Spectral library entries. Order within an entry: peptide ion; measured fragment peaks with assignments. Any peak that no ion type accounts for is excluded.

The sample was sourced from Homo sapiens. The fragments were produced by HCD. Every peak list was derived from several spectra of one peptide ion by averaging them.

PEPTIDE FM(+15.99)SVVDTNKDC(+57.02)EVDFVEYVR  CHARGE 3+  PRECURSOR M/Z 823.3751
102.055[55] E immonium
120.081[1000] F immonium
133.043[178] C(cam) immonium
136.076[404] Y immonium
175.119[492] y1
274.188[105] y2
437.252[298] y3
459.222[66] internal-DTNK
566.295[489] y4
665.364[426] y5
779.866[205] y12++
812.432[729] y6
836.890[86] y13++
837.388[106] y13++ iso1
878.902[51] y14-NH3++
887.411[151] y14++
887.911[254] y14++ iso1
927.460[864] y7
936.417[96] y15-NH3++
944.926[203] y15++
945.426[307] y15++ iso1
1026.528[451] y8
1155.571[138] y9
1156.572[178] y9 iso1
1315.601[284] y10
1430.630[369] y11
Probability correct: 99%